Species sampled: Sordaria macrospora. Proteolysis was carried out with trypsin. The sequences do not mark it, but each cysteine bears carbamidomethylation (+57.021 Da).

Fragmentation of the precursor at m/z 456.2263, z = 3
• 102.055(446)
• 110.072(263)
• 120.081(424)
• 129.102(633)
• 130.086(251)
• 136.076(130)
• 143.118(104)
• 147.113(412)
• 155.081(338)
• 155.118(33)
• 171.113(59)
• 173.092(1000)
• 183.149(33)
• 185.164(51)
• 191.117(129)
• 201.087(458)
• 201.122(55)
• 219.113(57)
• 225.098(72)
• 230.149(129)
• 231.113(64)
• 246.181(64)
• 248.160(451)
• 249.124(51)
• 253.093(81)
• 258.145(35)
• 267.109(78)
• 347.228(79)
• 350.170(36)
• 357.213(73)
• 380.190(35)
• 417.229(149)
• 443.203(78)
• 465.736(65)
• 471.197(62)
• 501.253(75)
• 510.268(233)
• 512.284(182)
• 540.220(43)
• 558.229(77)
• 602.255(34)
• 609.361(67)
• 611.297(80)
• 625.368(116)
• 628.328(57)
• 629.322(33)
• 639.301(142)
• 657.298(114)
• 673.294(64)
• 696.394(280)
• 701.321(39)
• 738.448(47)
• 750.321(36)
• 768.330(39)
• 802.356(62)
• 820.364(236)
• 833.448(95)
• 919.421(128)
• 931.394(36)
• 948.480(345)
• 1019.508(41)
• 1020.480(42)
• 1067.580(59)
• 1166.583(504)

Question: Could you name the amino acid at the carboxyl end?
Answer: K, lysine.

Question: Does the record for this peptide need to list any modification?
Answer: Nope.

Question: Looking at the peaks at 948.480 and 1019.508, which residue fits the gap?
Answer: gap=71.028; residue=alanine (A); residue mass=71.037

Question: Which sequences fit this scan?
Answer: AEFADHSVYVTK
Confidence: 0.99

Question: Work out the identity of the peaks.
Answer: y1 at 147.11, y2 at 248.16, y3 at 347.23, y5 at 609.36, y6 at 696.39, y7 at 833.45, y7++ at 417.23, y8 at 948.48, y9 at 1019.51, y9++ at 510.27, y10 at 1166.58, b2 at 201.09, y1-H2O at 129.10, y1-NH3 at 130.09, y2-H2O at 230.15, y8-H2O++ at 465.74, y9-H2O++ at 501.25, a2 at 173.09, int(FA-CO) at 191.12, int(VT) at 201.12, int(FA) at 219.11, int(HS) at 225.10, int(DH) at 253.09, int(SVY) at 350.17, int(FADH) at 471.20, imm(E) at 102.06, imm(H) at 110.07, imm(F) at 120.08, imm(Y) at 136.08
Probably mixed in: KAVEAELLHEVK, 3+, precursor 455.93. Ions: y2 at 246.18, y4 at 512.28, y5 at 625.37, b6 at 628.33, y6 at 738.45, y9 at 1067.58